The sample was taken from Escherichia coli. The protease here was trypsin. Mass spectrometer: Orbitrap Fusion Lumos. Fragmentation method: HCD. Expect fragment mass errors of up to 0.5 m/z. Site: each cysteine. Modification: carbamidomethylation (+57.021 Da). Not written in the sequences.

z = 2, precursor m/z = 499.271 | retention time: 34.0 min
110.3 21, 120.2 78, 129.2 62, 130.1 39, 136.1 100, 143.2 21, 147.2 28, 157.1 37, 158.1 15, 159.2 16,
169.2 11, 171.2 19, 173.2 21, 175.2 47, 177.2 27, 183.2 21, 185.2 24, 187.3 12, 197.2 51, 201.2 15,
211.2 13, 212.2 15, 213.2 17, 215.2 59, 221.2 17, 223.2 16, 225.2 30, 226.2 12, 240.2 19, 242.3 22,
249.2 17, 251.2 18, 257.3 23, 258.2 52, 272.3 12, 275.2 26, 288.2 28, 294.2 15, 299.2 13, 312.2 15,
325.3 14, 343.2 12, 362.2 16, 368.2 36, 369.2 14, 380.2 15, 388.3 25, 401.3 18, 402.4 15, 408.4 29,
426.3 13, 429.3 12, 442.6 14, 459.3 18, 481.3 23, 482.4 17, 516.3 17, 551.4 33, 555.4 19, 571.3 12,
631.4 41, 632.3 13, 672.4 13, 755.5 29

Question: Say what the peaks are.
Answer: imm F = 120.2, y(1)-H2O = 129.2, imm Y = 136.1, y(1) = 147.2, a(2) = 215.2, b(2)-H2O = 225.2, y(2)-NH3 = 258.2, y(2) = 275.2, y(3) = 388.3, y(4) = 551.4, y(6) = 755.5

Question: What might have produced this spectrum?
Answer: ELGFYLQK
Assignment confidence: confident

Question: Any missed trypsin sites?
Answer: No.

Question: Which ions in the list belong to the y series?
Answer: y1, y2, y3, y4 and y6.

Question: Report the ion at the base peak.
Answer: The ion at m/z 136.1 is imm Y, corresponding to the immonium ion of tyrosine.

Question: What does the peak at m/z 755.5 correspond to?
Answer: m/z 755.5 is labelled y(6), which refers to the last 6 residues (GFYLQK), charge 1+.